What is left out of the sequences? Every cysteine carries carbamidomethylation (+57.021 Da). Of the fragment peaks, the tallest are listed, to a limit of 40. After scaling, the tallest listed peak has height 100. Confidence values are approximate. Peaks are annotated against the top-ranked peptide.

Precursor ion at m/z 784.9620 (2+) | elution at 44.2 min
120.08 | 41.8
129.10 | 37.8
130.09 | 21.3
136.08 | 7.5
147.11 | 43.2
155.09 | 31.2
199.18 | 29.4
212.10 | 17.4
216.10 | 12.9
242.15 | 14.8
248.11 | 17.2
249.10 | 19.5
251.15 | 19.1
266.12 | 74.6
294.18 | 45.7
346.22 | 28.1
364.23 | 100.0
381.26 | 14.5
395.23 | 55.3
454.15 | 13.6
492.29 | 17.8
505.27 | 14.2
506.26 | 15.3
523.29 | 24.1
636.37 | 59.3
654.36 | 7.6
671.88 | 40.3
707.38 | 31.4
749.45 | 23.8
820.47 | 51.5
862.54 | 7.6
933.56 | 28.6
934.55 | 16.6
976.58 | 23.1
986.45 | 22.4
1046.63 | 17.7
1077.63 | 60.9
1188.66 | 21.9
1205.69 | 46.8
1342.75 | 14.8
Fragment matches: 120.08 immonium F | 129.10 y1-H2O | 130.09 y1-NH3 | 147.11 y1 | 199.18 a2 | 216.10 internal TN | 242.15 internal LQ | 251.15 internal IH | 266.12 internal HQ | 294.18 y2 | 346.22 b3-H2O | 364.23 b3 | 395.23 y3 | 492.29 b4 | 506.26 y4-NH3 | 523.29 y4 | 636.37 y5 | 671.88 y11++ | 707.38 b6 | 749.45 y6 | 820.47 b7 | 862.54 y7 | 933.56 b8 | 976.58 y8 | 1046.63 b9 | 1077.63 y9 | 1188.66 y10-NH3 | 1205.69 y10 | 1342.75 y11
Proposed peptide: LIHQTNLILQTFK
Confidence: 0.99
PTMs: none
Matched intensity: 85%
Backbone bonds with an ion: 11 of 12
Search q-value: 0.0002
Protein: Programmed cell death protein 10 (PDCD10, Q9BUL8)
Position in protein: 197-209
Species: Homo sapiens
Order not fixed by the main ion series: none

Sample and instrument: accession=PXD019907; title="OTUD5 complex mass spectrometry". Origin (species): Homo sapiens. Recorded for this sample: strain: Hep3B; material: nuclear extract; genotype: stable Flag-OTUD5 overexpression; treatment: bait: Flag-OTUD5; medium: DMEM with 10% FBS; extract: anti-Flag M2 immunoprecipitation. The digesting enzyme was trypsin. Acquisition details: instrument Q Exactive HF, fragmentation HCD.